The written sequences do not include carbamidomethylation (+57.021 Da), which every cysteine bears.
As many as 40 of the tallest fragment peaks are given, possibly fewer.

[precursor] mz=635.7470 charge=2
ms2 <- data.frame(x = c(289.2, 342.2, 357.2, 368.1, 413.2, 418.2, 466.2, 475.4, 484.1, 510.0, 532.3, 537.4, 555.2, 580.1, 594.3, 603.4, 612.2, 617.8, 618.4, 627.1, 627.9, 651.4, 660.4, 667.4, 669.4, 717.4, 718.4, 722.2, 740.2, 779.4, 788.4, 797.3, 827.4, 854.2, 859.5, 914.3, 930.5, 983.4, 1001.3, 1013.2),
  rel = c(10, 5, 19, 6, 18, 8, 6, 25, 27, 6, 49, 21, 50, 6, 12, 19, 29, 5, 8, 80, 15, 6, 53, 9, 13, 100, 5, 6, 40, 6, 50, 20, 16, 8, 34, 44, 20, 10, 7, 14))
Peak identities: 289.2: y2-H2O | 357.2: b3 | 580.1: y5 | 627.1: precursor-H2O^2 | 667.4: y6 | 827.4: y7 | 914.3: y8 | 1013.2: y9
Proposed peptides:
1) CPVSCSGTN(deam)CK 95%
Chemical formula: C47H79N15O20S3; Calculated mass: 1269.4788 Da; Share of listed intensity explained: 22%; Cleavages seen: 5 of 10; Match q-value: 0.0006; Order taken from the database: C1-P2, G7-K11

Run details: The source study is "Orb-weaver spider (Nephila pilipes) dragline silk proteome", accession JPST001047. The sample under study is from Nephila pilipes. Proteins were digested with trypsin. Recorded on LTQ Orbitrap. Fragment masses are of low resolution, good to about 0.5 m/z.